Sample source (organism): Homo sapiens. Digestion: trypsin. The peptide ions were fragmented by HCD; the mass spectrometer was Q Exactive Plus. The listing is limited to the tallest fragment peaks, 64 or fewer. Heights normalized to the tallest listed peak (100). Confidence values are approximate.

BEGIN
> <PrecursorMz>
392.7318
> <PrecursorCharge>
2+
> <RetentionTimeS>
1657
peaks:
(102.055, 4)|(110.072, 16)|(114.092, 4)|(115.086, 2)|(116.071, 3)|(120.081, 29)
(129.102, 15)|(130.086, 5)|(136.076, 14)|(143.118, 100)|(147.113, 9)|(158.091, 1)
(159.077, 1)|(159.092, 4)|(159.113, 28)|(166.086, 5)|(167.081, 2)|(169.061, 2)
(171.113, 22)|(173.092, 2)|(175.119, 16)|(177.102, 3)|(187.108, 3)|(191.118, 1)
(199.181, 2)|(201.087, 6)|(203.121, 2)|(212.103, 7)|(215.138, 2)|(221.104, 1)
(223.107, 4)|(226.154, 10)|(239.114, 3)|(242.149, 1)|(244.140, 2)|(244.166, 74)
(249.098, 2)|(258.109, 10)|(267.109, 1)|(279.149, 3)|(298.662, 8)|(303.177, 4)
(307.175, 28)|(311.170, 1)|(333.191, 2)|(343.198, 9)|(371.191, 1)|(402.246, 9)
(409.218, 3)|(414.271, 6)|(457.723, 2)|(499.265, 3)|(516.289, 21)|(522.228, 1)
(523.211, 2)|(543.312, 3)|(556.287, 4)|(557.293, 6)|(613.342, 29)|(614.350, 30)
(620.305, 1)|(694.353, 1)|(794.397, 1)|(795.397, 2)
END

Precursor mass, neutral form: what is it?
A neutral mass of 783.449 Da follows from (m/z − 1.00728) × 2.

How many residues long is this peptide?
Peptide length = 8 residues.

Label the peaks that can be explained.
y1 at 147.113 | y2 at 244.166 | y4 at 414.271 | y5 at 543.312 | y6 at 614.350 | b2 at 171.113 | b3 at 242.149 | b4 at 371.191 | y1-H2O at 129.102 | y1-NH3 at 130.086 | y2-H2O at 226.154 | a2 at 143.118 | a4 at 343.198 | int AE-CO at 173.092 | int AE at 201.087 | int AEG at 258.109 | immonium E at 102.055

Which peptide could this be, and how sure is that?
* AVAEGIPK: 99%